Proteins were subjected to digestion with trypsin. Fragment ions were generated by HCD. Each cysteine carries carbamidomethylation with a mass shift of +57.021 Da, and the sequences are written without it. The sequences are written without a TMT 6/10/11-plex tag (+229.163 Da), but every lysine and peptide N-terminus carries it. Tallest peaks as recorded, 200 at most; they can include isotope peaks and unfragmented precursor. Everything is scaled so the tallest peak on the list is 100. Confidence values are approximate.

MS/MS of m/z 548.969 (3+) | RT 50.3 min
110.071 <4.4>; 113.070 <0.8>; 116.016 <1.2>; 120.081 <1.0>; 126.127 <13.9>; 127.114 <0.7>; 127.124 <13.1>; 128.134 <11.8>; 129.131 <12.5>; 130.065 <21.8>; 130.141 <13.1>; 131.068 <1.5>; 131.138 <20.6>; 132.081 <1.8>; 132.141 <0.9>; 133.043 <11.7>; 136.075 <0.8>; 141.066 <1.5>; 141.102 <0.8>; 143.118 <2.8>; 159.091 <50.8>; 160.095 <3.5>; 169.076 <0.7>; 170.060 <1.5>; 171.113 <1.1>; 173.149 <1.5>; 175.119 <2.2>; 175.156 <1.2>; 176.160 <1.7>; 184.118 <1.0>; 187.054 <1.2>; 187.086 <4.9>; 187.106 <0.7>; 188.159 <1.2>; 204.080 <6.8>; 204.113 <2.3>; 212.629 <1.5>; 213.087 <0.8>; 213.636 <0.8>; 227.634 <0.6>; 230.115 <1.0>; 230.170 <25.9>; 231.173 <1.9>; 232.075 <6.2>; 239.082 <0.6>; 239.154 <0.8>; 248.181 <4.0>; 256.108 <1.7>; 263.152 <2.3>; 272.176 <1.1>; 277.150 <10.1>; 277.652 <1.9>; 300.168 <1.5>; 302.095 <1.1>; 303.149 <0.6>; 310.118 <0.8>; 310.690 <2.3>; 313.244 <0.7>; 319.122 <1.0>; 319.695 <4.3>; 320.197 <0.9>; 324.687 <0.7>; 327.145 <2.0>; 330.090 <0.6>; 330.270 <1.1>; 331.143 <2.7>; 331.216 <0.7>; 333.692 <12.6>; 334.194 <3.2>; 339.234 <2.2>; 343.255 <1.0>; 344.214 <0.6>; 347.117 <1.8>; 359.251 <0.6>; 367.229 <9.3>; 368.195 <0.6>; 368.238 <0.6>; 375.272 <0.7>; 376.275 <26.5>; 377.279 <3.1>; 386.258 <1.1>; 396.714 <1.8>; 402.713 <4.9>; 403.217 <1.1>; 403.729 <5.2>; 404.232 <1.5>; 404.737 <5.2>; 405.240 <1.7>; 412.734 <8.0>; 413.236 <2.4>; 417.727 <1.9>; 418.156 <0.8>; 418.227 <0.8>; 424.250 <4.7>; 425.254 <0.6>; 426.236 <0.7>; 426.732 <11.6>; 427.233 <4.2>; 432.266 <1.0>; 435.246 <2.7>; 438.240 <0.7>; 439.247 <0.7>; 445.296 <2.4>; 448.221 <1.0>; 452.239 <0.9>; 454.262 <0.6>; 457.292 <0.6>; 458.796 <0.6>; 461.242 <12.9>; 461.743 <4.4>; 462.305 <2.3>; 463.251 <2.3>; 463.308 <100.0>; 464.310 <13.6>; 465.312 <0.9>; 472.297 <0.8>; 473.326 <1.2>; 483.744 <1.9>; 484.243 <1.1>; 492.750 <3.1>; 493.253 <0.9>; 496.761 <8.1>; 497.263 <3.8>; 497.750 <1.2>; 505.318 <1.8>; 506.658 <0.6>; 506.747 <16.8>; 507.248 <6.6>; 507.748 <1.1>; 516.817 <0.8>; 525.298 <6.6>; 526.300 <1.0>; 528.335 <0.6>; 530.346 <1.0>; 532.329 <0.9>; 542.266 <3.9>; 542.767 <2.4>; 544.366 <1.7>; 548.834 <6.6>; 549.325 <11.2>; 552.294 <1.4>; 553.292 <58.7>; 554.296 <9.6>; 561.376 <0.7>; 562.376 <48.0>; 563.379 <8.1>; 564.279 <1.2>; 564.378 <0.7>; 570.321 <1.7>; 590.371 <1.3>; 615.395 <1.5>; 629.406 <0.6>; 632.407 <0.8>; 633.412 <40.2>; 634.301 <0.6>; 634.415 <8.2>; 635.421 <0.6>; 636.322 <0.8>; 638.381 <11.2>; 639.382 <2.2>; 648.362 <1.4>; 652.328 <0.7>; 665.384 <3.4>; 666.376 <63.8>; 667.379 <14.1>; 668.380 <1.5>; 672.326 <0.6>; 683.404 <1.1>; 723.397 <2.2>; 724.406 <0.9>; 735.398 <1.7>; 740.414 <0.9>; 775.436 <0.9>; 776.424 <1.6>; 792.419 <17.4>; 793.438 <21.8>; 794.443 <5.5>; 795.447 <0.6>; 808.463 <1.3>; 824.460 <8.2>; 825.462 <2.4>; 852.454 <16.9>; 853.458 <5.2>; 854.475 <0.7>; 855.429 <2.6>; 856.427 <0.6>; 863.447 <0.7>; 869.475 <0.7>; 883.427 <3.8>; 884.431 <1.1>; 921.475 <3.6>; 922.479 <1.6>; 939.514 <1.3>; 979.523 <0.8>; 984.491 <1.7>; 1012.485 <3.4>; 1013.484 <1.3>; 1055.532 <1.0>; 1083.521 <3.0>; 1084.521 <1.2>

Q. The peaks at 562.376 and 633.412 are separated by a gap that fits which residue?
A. The gap equals 71.036 and corresponds to alanine (A), which has a residue mass of 71.037.

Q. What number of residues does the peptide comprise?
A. 10 residues long.

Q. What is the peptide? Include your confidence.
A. HGELWCAVSK [99%]

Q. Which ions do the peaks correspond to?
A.
376.275,y1
463.308,y2
562.376,y3
633.412,y4
793.438,y5
979.523,y6
367.229,b1
184.118,b1^2
424.250,b2
212.629,b2^2
553.292,b3
277.150,b3^2
666.376,b4
333.692,b4^2
852.454,b5
426.732,b5^2
1012.485,b6
506.747,b6^2
1083.521,b7
542.266,b7^2
359.251,y1-NH3
445.296,y2-H2O
544.366,y3-H2O
775.436,y5-H2O
776.424,y5-NH3
648.362,b4-H2O
324.687,b4-H2O^2
417.727,b5-H2O^2
339.234,a1
525.298,a3
638.381,a4
824.460,a5
984.491,a6
1055.532,a7
143.118,internal AV-CO
171.113,internal AV
187.106,internal VS
204.080,internal CA-CO
232.075,internal CA
272.176,internal LW-CO
300.168,internal LW
319.122,internal WC-CO
331.143,internal CAV
347.117,internal WC
418.156,internal WCA
110.071,Imm-H
133.043,Imm-C(cam)
159.091,Imm-W
230.170,cleaved tag
126.127,tag reporter
127.124,tag reporter
128.134,tag reporter
129.131,tag reporter
130.141,tag reporter
131.138,tag reporter
132.141,tag reporter+i
160.095,Imm-W+i
231.173,cleaved tag+i
277.652,b3^2+i
334.194,b4^2+i
377.279,y1+i
418.227,b5-H2O^2+i
425.254,b2+i
427.233,b5^2+i
464.310,y2+i
465.312,y2+2i
507.248,b6^2+i
507.748,b6^2+2i
526.300,a3+i
542.767,b7^2+i
554.296,b3+i
563.379,y3+i
564.378,y3+2i
634.415,y4+i
635.421,y4+2i
639.382,a4+i
667.379,b4+i
668.380,b4+2i
794.443,y5+i
795.447,y5+2i
825.462,a5+i
853.458,b5+i
1013.484,b6+i
1084.521,b7+i